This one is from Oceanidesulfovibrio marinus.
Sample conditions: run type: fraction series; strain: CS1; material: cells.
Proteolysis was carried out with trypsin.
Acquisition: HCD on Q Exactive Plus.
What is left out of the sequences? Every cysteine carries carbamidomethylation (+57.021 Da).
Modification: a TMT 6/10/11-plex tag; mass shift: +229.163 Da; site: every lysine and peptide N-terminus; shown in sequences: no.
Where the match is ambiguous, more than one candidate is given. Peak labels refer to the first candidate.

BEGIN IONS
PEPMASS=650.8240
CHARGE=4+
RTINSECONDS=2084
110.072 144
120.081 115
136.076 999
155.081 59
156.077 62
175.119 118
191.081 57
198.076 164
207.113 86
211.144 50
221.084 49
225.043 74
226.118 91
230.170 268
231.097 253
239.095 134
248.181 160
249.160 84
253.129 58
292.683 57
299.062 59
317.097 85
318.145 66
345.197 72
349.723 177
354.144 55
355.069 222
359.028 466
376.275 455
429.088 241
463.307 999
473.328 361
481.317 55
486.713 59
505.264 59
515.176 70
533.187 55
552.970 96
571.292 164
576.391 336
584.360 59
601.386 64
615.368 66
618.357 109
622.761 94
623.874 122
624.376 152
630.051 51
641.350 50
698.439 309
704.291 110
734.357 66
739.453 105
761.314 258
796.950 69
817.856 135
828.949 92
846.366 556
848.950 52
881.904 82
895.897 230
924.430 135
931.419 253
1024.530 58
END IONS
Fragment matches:
376.275 → y1
463.307 → y2
576.391 → y3
739.453 → y4
345.197 → b1
622.761 → b9²⁺
704.291 → b10²⁺
761.314 → b11²⁺
817.856 → b12²⁺
846.366 → b13²⁺
895.897 → b14²⁺
931.419 → b15²⁺
110.072 → immonium H
136.076 → immonium Y
230.170 → intact tag
Interpretation: DNSECGNTHYNLGVAYLSK
Est. probability: 99%
Other candidates: nothing close
Theoretical neutral mass: 2599.2742 Da | Mass error: -2.8 ppm | Matched intensity: 48% | Bonds covered: 11 of 18 | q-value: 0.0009 | Source protein: Tetratricopeptide repeat protein (DQK91_19610, A0A6P1ZFD9) | Position in protein: 21-39 | Neutral mass: 2599.267 Da | Order not fixed by the main ion series: N2-H9